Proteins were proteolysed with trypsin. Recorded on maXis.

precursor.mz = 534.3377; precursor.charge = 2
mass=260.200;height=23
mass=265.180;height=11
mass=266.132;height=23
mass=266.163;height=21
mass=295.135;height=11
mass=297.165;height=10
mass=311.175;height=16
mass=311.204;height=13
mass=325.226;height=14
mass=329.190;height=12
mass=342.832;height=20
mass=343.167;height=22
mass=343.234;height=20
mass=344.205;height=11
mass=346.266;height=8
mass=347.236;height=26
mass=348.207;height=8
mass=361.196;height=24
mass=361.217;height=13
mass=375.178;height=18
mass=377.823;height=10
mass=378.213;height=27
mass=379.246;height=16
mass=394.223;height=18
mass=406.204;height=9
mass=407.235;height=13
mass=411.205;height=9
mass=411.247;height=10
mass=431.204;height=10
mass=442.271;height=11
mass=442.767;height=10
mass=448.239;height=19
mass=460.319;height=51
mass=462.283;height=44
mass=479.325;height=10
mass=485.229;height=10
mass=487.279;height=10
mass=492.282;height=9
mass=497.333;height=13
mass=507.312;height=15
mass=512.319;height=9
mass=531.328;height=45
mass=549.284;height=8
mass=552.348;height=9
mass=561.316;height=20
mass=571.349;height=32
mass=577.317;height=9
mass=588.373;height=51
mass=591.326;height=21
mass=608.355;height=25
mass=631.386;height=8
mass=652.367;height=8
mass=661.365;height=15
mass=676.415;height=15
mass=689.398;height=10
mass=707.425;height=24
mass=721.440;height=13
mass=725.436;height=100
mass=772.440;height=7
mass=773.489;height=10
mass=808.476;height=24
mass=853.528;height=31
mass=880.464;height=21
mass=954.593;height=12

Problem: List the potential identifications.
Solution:
1. LTKHQLSLK (confidence 0.99)

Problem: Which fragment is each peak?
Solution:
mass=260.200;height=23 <y2>
mass=265.180;height=11 <?>
mass=266.132;height=23 <?>
mass=266.163;height=21 <KH internal>
mass=295.135;height=11 <?>
mass=297.165;height=10 <?>
mass=311.175;height=16 <?>
mass=311.204;height=13 <?>
mass=325.226;height=14 <b3-H2O>
mass=329.190;height=12 <?>
mass=342.832;height=20 <?>
mass=343.167;height=22 <?>
mass=343.234;height=20 <b3>
mass=344.205;height=11 <?>
mass=346.266;height=8 <?>
mass=347.236;height=26 <y3>
mass=348.207;height=8 <?>
mass=361.196;height=24 <?>
mass=361.217;height=13 <b6++>
mass=375.178;height=18 <?>
mass=377.823;height=10 <?>
mass=378.213;height=27 <?>
mass=379.246;height=16 <?>
mass=394.223;height=18 <KHQ internal>
mass=406.204;height=9 <?>
mass=407.235;height=13 <?>
mass=411.205;height=9 <?>
mass=411.247;height=10 <?>
mass=431.204;height=10 <?>
mass=442.271;height=11 <QLSL internal>
mass=442.767;height=10 <?>
mass=448.239;height=19 <?>
mass=460.319;height=51 <y4>
mass=462.283;height=44 <b4-H2O>
mass=479.325;height=10 <?>
mass=485.229;height=10 <?>
mass=487.279;height=10 <?>
mass=492.282;height=9 <?>
mass=497.333;height=13 <?>
mass=507.312;height=15 <?>
mass=512.319;height=9 <?>
mass=531.328;height=45 <?>
mass=549.284;height=8 <?>
mass=552.348;height=9 <?>
mass=561.316;height=20 <?>
mass=571.349;height=32 <y5-NH3>
mass=577.317;height=9 <?>
mass=588.373;height=51 <y5>
mass=591.326;height=21 <b5-NH3>
mass=608.355;height=25 <b5>
mass=631.386;height=8 <?>
mass=652.367;height=8 <?>
mass=661.365;height=15 <?>
mass=676.415;height=15 <?>
mass=689.398;height=10 <?>
mass=707.425;height=24 <y6-H2O>
mass=721.440;height=13 <b6>
mass=725.436;height=100 <y6>
mass=772.440;height=7 <?>
mass=773.489;height=10 <?>
mass=808.476;height=24 <b7>
mass=853.528;height=31 <y7>
mass=880.464;height=21 <?>
mass=954.593;height=12 <y8>